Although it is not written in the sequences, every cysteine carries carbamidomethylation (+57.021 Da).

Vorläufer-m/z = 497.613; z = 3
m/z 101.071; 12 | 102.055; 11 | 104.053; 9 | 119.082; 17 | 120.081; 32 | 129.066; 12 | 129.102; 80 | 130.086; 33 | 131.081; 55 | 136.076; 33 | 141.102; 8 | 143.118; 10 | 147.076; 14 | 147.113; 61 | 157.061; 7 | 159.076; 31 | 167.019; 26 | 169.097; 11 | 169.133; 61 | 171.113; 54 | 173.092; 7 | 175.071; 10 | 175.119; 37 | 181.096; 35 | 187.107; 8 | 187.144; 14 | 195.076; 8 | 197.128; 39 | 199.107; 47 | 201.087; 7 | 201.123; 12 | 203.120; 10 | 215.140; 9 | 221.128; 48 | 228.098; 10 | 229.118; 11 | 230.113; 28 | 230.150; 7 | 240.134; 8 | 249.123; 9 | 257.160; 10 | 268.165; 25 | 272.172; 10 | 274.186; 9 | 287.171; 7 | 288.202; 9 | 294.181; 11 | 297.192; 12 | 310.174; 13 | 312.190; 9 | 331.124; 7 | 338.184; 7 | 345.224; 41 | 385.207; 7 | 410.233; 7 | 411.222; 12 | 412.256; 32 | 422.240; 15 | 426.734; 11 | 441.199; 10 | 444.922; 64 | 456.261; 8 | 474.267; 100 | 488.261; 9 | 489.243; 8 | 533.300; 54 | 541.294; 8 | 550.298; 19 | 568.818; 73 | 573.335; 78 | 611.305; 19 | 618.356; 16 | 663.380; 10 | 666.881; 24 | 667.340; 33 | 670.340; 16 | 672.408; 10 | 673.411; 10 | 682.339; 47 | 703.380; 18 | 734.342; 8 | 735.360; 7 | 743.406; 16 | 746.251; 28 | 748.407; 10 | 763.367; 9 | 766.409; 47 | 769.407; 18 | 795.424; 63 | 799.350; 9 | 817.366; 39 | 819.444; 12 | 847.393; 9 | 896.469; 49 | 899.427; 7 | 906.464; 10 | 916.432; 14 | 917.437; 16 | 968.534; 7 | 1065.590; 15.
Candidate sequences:
1) SAPVAPAKVEEPPAK [99%]
PTMs: none | Cleavages seen: 10 of 14
Labelled peaks: 102.055 imm. E, 129.102 y1-H2O, 130.086 y1-NH3, 131.081 a2, 147.113 y1, 159.076 b2, 201.123 y2-NH3, 240.134 internal APA, 268.165 internal APV, 297.192 y3-H2O, 385.207 y7 2+, 412.256 y4, 444.922 y13 3+, 533.300 y10 2+, 541.294 y5, 568.818 y11 2+, 618.356 y12 2+, 666.881 y13 2+, 670.340 y6, 769.407 y7, 968.534 y9, 1065.590 y10
Looks chimeric with: TKGEAGTGDVVEAVR (3+, m/z 496.93): 175.119 y1, 230.150 b2, 274.186 y2, 287.171 b3, 345.224 y3, 474.267 y4, 573.335 y5, 817.366 b9, 916.432 b10

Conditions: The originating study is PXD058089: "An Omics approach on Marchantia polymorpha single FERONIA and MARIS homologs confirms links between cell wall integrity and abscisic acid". The sample under study is from Marchantia polymorpha. Experimental condition: run type: fraction series; material: thallus with rhizoids; pooled conditions: Tak-1, Tak-2, Mpfer-1, Mpmri-1; extract: strong cation exchange fractionation; fraction: SCX fraction 5. Digestion of the proteins employed trypsin. The peptide ions were fragmented by HCD; the mass spectrometer was Q Exactive Plus.